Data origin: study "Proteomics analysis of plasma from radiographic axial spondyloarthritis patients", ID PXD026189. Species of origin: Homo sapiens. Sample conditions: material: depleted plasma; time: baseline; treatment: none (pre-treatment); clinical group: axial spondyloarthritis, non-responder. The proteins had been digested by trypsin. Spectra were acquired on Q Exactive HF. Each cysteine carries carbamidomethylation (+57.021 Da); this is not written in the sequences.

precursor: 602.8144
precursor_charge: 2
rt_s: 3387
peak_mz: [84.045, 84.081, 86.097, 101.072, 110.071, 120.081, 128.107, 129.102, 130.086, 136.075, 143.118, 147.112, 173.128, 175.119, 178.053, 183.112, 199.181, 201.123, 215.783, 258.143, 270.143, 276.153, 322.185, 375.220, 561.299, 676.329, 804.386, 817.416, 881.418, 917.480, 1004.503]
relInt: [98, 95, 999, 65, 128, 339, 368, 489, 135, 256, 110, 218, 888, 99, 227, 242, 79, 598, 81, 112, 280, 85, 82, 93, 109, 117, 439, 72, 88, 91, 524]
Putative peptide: VTSIQDWVQ(deam)K
Posterior probability: 0.99
Next best: none
Modifications: deamidation on Q9
Molecular formula: C54H85N13O18
Calculated mass: 1203.6136 Da
Precursor error: +0.6 ppm
Matched intensity: 75%
Cleavages seen: 8 of 9
Organism: Homo sapiens
Measured neutral mass: 1203.614 Da
Annotation: 84.045 imm Q-NH3 | 84.081 imm K-NH3 | 86.097 imm L/I | 101.072 imm Q | 129.102 y1-H2O | 130.086 y1-NH3 | 147.112 y1 | 173.128 a2 | 183.112 b2-H2O | 201.123 b2 | 258.143 y2-H2O | 270.143 b3-H2O | 276.153 y2 | 375.220 y3 | 561.299 y4 | 676.329 y5 | 804.386 y6 | 917.480 y7 | 1004.503 y8